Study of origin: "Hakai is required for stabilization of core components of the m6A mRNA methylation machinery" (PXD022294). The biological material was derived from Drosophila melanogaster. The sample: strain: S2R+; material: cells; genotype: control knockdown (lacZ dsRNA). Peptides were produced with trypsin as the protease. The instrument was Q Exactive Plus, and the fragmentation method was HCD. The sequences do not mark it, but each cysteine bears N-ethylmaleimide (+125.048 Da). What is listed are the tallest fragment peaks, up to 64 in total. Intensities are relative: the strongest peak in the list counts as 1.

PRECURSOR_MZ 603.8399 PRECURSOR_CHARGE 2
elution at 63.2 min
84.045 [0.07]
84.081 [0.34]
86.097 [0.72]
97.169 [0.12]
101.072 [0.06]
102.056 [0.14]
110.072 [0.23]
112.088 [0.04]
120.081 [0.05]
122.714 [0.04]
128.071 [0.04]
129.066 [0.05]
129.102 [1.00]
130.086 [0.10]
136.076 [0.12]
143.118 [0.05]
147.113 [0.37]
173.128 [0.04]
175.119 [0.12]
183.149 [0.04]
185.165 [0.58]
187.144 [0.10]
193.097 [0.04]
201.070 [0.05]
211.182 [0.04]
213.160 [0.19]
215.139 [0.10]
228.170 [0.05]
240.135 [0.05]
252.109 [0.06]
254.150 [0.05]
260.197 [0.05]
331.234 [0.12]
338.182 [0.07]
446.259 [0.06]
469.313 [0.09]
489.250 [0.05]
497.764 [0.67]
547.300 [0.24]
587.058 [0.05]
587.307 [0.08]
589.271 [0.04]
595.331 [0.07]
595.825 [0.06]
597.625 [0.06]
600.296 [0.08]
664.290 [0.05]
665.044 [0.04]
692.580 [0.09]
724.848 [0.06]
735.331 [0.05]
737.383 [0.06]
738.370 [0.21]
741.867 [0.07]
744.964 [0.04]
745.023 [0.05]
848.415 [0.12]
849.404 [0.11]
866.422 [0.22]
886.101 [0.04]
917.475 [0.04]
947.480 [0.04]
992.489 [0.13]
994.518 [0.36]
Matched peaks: 147.11 [y1] | 260.20 [y2] | 331.23 [y3] | 446.26 [y4] | 738.37 [y6] | 866.42 [y7] | 994.52 [y8] | 497.76 [y8++] | 547.30 [y9++] | 213.16 [b2] | 469.31 [b4] | 947.48 [b8] | 129.10 [y1-H2O] | 130.09 [y1-NH3] | 848.42 [y7-H2O] | 849.40 [y7-NH3] | 489.25 [y8-NH3++] | 185.17 [a2] | 595.33 [precursor-NH3++] | 228.17 [VK internal] | 84.05 [Imm-E-H2O] | 84.08 [Imm-K-NH3] | 86.10 [Imm-L/I] | 101.07 [Imm-Q] | 102.06 [Imm-E] | 136.08 [Imm-Y]
Candidate: IVKQYEDAIK - confident
Molecular formula: C55H91N13O17
Monoisotopic mass: 1205.6656 Da
Precursor error: -0.3 ppm
Explained intensity: 71%
Backbone bonds with an ion: 8 of 9
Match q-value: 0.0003
Protein match: Coiled-coil and C2 domain-containing protein 1-like (l(2)gd1, Q9VKJ9)
Residues: 394-403
Taxon: Drosophila melanogaster
Residues whose order the peaks leave open: Y5-E6